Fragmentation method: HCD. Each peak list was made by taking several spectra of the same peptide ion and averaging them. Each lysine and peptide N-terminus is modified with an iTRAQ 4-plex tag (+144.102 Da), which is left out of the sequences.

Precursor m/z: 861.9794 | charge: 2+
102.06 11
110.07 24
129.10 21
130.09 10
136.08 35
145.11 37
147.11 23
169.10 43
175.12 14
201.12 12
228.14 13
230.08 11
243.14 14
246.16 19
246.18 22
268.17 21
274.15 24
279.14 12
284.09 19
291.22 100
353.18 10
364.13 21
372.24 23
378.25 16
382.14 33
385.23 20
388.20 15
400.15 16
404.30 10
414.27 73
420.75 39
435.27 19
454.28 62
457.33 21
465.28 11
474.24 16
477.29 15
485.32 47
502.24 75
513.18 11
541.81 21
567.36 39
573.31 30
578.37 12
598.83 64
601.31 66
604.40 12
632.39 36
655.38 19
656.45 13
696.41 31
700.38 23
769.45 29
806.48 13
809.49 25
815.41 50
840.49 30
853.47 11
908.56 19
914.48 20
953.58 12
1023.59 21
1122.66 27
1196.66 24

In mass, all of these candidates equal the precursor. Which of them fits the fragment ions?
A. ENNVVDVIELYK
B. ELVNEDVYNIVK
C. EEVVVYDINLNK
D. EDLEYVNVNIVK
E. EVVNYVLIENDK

Option A.

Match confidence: very high, 99%
Interpreted peaks: 102.06 E immonium, 136.08 Y immonium, 145.11 whole tag, 243.14 internal-IE, 246.16 a1, 274.15 b1, 291.22 y1, 388.20 b2, 454.28 y2, 474.24 a3, 502.24 b3, 567.36 y3, 573.31 a4, 601.31 b4, 696.41 y4, 700.38 b5, 809.49 y5, 815.41 b6, 853.47 p-NH3^2+, 908.56 y6, 914.48 b7, 1023.59 y7, 1122.66 y8